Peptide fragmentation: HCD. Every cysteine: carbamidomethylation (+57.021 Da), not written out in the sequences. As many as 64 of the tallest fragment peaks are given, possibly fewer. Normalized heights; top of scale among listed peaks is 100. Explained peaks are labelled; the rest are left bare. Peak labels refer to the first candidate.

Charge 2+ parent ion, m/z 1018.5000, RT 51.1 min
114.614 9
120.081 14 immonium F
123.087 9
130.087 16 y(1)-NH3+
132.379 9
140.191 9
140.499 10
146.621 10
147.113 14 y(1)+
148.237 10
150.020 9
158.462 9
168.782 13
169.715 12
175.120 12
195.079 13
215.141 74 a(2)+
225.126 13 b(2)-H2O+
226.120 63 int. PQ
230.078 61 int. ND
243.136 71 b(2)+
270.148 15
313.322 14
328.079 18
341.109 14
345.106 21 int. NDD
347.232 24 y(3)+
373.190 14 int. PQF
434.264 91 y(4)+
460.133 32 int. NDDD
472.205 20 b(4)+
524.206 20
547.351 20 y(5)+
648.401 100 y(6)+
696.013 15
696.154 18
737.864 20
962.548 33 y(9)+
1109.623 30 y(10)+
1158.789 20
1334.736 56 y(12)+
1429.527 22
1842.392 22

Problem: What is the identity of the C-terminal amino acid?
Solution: K (lysine).

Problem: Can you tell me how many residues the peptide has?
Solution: Length: 18 residues.

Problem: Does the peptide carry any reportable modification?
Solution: Nope.

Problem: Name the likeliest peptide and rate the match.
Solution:
1) LENDDDPQFTNVTLSSIK | 0.99

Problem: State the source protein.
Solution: TBC1 domain family member 14 (TBC1D14, Q9P2M4), residues 192 to 209.